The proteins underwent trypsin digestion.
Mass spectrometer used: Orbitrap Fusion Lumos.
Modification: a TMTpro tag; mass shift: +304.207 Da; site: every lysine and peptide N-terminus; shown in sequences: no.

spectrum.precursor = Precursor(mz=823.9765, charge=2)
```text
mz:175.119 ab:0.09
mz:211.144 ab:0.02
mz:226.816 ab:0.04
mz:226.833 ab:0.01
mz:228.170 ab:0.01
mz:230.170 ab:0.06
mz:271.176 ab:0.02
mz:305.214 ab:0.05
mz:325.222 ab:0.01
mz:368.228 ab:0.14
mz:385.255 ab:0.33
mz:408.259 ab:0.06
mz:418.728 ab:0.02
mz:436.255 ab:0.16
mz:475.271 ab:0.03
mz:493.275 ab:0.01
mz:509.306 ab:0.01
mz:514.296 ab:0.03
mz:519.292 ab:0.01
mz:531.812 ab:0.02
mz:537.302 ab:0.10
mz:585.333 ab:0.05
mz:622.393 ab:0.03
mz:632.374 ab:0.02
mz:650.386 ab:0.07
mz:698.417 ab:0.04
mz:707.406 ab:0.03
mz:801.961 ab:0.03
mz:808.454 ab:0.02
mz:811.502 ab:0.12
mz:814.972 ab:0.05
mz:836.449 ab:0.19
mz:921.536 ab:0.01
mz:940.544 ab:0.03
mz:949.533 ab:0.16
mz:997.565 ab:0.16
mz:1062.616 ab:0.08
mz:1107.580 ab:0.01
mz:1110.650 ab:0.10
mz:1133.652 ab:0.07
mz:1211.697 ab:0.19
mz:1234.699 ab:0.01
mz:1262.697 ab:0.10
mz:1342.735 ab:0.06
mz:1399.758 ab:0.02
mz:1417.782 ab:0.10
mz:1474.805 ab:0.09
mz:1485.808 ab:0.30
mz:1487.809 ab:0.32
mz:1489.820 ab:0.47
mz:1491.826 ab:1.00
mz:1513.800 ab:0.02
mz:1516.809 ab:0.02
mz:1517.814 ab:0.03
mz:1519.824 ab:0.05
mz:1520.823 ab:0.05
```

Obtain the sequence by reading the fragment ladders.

The precursor ion (m/z 823.9765, charge 2+) has a neutral mass of 1645.938 Da.

y-ion ladder, read starting at the C-terminus, from H2O plus a proton (19.018):
y1 175.119: +156.101 = R
y3 385.255: +210.136 = maybe L/I + P; order not shown
y4 514.296: +129.041 = E
y5 585.333: +71.037 = A
y6 698.417: +113.084 = L/I
y7 811.502: +113.085 = L/I
y8 940.544: +129.042 = E
y9 997.565: +57.021 = G
y10 1110.650: +113.085 = L/I
y11 1211.697: +101.047 = T
Step from the last y ion to MH+: 435.25 = M with the terminal +304.21

b ladder, read from the N-terminal end, beginning with a proton (1.007):
b1 436.255: +435.248 = M with the terminal +304.21
b2 537.302: +101.047 = T
b3 650.386: +113.084 = L/I
b4 707.406: +57.020 = G
b5 836.449: +129.043 = E
b6 949.533: +113.084 = L/I
b7 1062.616: +113.083 = L/I
b8 1133.652: +71.036 = A
b9 1262.697: +129.045 = E
From the last b ion to the whole peptide (MH+ - H2O): 366.24 = residues left unassigned

Sequence with mass gaps: MTLGELLAE[gap 210.136]R. Read L as L or I.

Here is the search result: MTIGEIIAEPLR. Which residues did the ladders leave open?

Gap 210.136 -> PL (210.137)
Calculated mass 1645.940 Da; observed 1645.938 Da.

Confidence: 99%
Identified fragments: [(175.119, "y1"), (385.255, "y3"), (514.296, "y4"), (585.333, "y5"), (698.417, "y6"), (811.502, "y7"), (940.544, "y8"), (997.565, "y9"), (1110.650, "y10"), (1211.697, "y11"), (436.255, "b1"), (537.302, "b2"), (650.386, "b3"), (707.406, "b4"), (836.449, "b5"), (949.533, "b6"), (1062.616, "b7"), (1133.652, "b8"), (1262.697, "b9"), (271.176, "y2-NH3"), (368.228, "y3-NH3"), (519.292, "b2-H2O"), (632.374, "b3-H2O"), (408.259, "a1"), (509.306, "a2"), (622.393, "a3"), (808.454, "a5"), (921.536, "a6"), (1234.699, "a9"), (814.972, "p-H2O++"), (211.144, "int PL"), (305.214, "whole tag")]